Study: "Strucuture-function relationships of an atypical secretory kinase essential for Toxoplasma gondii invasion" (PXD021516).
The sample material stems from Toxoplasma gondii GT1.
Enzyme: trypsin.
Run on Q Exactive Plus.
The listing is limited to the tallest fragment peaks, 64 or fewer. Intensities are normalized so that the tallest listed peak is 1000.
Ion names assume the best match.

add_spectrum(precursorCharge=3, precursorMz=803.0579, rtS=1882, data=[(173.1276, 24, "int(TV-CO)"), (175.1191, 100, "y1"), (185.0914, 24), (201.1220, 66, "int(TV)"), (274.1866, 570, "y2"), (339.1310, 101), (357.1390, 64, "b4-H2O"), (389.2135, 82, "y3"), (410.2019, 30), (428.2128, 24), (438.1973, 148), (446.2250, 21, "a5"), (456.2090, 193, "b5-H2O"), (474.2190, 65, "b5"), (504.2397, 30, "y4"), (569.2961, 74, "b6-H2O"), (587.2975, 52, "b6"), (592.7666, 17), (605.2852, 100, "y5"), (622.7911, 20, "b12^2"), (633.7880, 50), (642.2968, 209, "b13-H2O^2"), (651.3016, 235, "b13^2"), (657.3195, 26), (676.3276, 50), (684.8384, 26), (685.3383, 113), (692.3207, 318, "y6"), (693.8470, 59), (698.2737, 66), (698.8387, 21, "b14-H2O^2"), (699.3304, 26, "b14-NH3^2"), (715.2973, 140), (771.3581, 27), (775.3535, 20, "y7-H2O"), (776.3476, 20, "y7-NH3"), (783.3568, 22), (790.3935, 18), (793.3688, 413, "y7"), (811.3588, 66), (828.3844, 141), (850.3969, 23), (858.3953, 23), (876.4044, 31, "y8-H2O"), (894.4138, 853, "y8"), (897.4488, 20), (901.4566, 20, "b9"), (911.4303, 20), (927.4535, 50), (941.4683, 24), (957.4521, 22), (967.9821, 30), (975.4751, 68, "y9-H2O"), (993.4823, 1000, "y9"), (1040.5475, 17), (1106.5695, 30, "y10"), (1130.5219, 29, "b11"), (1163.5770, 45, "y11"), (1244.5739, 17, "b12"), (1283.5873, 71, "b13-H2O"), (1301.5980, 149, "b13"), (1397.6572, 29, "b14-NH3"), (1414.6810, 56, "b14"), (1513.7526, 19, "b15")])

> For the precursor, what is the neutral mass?
That works out to 2406.152 Da: (m/z − 1.00728) × 3.

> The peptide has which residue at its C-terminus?
It is arginine (R).

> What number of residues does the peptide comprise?
Length: 23 residues.

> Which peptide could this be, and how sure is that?
EGSTVIKGENDNGIVTTSTDDVR
Confidence in the match: almost certain

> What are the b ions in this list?
b5, b6, b9, b11, b12, b13, b14 and b15.

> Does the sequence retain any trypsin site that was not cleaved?
1, on the C-terminal side of K7.